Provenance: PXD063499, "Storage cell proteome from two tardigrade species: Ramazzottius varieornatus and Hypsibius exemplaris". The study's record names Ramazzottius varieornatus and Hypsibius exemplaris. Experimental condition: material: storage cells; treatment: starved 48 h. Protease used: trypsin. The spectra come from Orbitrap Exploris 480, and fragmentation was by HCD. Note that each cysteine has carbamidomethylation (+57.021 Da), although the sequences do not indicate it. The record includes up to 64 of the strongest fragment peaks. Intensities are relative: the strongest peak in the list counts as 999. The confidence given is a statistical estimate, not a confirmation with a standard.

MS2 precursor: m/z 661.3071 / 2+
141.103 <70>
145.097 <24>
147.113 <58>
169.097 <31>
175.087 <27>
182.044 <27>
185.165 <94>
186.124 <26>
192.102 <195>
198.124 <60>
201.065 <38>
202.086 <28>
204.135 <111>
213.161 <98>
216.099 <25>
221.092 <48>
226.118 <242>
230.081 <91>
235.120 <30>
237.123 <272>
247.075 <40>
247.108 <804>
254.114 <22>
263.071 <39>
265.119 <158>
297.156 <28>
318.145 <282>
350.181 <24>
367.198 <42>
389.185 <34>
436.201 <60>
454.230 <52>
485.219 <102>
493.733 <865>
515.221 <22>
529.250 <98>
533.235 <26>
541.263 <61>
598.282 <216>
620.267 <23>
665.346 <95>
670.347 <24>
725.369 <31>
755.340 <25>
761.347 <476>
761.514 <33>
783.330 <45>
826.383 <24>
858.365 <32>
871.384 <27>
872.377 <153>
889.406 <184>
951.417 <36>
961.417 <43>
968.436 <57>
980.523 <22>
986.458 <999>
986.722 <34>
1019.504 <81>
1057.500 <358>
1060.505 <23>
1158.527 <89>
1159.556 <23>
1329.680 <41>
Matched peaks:
  147.113 y1
  204.135 y2
  367.198 y3
  454.230 y4
  541.263 y5
  598.282 y6
  761.347 y7
  889.406 y8
  986.458 y9
  493.733 y9(2+)
  1057.500 y10
  529.250 y10(2+)
  265.119 b2
  186.124 y2-H2O
  872.377 y8-NH3
  436.201 y8-H2O(2+)
  485.219 y9-NH3(2+)
  247.108 b2-H2O
  318.145 b3-H2O
  237.123 a2
  141.103 internal AP-CO
  169.097 internal AP
  198.124 internal PQ-CO
  221.092 internal YG
  226.118 internal PQ
  297.156 internal APQ
  389.185 internal PQY
  533.235 internal PQYGS
  620.267 internal PQYGSS
ID: YTAPQYGSSYGK (confidence 0.99)
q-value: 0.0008 | Specificity: one end was not made by the enzyme | Stretches of unproven order: Y1-T2